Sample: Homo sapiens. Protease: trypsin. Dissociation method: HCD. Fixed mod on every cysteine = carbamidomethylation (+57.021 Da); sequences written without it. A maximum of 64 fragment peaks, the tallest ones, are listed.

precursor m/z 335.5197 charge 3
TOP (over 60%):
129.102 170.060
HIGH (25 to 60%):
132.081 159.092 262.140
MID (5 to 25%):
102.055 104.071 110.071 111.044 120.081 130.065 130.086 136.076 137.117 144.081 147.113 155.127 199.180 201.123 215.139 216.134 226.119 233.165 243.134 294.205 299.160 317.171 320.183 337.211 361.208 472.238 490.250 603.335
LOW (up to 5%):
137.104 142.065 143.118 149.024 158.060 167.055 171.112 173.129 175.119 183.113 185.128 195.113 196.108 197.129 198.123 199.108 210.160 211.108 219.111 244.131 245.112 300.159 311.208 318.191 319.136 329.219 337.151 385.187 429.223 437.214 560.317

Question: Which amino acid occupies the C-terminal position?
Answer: Lysine, K.

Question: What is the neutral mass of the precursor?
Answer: Computed: 1003.537 Da. Method: (m/z − 1.00728) × 3.

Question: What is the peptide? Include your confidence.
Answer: WSKIEVDK 99%

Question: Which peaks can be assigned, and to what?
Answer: 129.102 (y1-H2O), 159.092 (Imm-W), 262.140 (y2), 147.113 (y1), 130.086 (y1-NH3), 603.335 (y5), 361.208 (y3), 490.250 (y4), 472.238 (y4-H2O), 102.055 (Imm-E), 244.131 (y2-H2O), 385.187 (b3-NH3), 329.219 (int SKI), 311.208 (int SKI-H2O), 245.112 (y2-NH3)

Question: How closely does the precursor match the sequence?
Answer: Theoretical m/z = 335.5186, thus error = +3.4 ppm.

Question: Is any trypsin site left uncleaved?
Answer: Count: 1. Location: after K3.

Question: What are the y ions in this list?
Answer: y1, y2, y3, y4 and y5.